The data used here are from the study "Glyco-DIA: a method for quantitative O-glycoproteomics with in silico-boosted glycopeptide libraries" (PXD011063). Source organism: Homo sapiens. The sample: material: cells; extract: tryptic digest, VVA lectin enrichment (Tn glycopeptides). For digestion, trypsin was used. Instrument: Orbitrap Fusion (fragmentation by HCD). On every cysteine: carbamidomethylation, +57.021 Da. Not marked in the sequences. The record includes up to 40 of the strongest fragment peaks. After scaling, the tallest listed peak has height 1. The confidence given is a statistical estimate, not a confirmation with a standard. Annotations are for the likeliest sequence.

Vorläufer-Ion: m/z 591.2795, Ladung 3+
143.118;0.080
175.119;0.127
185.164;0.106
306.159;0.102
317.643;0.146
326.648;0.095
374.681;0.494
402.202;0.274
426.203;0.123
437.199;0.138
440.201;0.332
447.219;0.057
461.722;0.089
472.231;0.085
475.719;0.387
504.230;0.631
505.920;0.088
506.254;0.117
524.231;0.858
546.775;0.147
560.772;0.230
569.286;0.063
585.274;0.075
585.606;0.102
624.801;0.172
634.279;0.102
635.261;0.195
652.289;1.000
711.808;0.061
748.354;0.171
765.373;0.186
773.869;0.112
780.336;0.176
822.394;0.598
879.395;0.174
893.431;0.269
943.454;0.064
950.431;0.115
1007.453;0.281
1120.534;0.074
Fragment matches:
m/z 175.12: y(1)+
m/z 185.16: a(2)+
m/z 306.16: y(2)+
m/z 317.64: y(5)-H2O++
m/z 326.65: y(5)++
m/z 374.68: b(7)++
m/z 437.20: y(3)+
m/z 440.20: b(8)++
m/z 447.22: y(8)++
m/z 475.72: b(9)++
m/z 504.23: b(10)++
m/z 524.23: y(4)+
m/z 560.77: b(11)++
m/z 585.27: precursor-H2O+++
m/z 585.61: precursor-NH3+++
m/z 624.80: b(12)++
m/z 634.28: y(5)-H2O+
m/z 635.26: y(5)-NH3+
m/z 652.29: y(5)+
m/z 711.81: y(13)++
m/z 748.35: b(7)+
m/z 765.37: y(6)+
m/z 780.34: y(14)++
m/z 822.39: y(7)+
m/z 879.40: b(8)+
m/z 893.43: y(8)+
m/z 943.45: b(10)-CH4SO+
m/z 950.43: b(9)+
m/z 1007.45: b(10)+
m/z 1120.53: b(11)+
Best hit: VLHHM[+15.9949]GGMAGLQSMMR - almost certain
Mass error: +0.9 ppm
Bond coverage: 11 of 15
From protein: Signal recognition particle subunit SRP54 (SRP54, P61011)
Position in protein: 470-485
Neutral mass: 1770.817 Da